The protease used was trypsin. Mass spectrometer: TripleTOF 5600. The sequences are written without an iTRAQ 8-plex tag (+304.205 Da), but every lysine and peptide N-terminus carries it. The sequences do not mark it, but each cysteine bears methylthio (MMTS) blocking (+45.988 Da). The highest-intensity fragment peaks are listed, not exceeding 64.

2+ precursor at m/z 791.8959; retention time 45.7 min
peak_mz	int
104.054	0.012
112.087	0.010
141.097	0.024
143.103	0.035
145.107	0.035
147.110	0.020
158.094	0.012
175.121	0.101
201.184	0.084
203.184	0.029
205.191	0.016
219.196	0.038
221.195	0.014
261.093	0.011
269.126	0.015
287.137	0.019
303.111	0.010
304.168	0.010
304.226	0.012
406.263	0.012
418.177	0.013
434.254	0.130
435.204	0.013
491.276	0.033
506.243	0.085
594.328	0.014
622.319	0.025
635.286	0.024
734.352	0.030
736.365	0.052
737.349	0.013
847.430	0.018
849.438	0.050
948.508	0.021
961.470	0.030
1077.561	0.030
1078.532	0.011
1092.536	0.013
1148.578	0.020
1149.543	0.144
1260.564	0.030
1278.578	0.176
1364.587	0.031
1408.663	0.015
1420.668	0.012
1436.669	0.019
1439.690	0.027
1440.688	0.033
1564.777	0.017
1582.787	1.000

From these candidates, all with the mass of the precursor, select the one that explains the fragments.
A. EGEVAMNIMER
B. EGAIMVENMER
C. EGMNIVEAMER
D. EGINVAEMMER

EGMNIVEAMER (C). Matching the b and y ions to the spectrum gives 8 for A, 8 for B, 18 for C and 8 for D.

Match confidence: confident, 99%
Identified fragments:
104.054	imm(M)
112.087	imm(R-NH3)
158.094	y1-NH3
175.121	y1
287.137	y2-NH3
303.111	int GMN
406.263	a1
418.177	y3-NH3
434.254	b1
435.204	y3
491.276	b2
506.243	y4
594.328	a3
622.319	b3
635.286	y5
734.352	y6
736.365	b4
847.430	y7
849.438	b5
948.508	b6
961.470	y8
1077.561	b7
1092.536	y9
1148.578	b8
1149.543	y10
1408.663	b10
1582.787	p